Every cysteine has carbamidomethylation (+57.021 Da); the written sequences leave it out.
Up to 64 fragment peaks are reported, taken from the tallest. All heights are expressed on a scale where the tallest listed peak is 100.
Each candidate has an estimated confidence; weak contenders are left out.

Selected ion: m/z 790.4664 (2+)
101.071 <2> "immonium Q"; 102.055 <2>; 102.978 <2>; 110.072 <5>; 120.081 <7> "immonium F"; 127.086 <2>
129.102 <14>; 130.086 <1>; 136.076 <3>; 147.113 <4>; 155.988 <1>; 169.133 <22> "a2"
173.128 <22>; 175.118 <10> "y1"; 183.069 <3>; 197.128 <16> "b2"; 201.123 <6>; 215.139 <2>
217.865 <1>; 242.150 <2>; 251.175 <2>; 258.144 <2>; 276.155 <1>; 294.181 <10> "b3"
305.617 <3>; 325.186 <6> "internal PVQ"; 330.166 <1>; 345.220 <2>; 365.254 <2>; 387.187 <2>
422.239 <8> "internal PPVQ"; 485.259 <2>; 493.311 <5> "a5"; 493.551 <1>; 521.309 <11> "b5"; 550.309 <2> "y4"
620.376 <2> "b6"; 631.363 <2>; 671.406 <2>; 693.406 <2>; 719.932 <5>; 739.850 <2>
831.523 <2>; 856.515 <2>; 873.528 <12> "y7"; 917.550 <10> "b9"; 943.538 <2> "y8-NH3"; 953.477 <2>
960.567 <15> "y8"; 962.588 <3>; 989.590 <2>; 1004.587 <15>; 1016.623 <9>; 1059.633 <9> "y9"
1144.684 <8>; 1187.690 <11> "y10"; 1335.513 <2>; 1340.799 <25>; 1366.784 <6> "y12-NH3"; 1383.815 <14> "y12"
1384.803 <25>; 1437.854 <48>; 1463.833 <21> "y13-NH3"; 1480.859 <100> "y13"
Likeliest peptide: VPPVQVSPLIK(+43.01)FGR (probable)
Modified residues: carbamylation on K11 | Formula: C74H122N20O18 | Theoretical neutral mass: 1578.9246 Da | Error: -4.0 ppm | Explained intensity: 55% | Cleavages seen: 10 of 13 | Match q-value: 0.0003 | Protein match: ATP synthase F(0) complex subunit e, mitochondrial (Atp5me, Q06185) | Organism: Mus musculus | Observed mass: 1578.918 Da

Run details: The sample analysed here came from Mus musculus. Experimental condition: genotype: PABPN1 knockdown (shRNA); extract: acetyl-lysine peptide enrichment. Protease: trypsin. Instrument for these spectra: Q Exactive.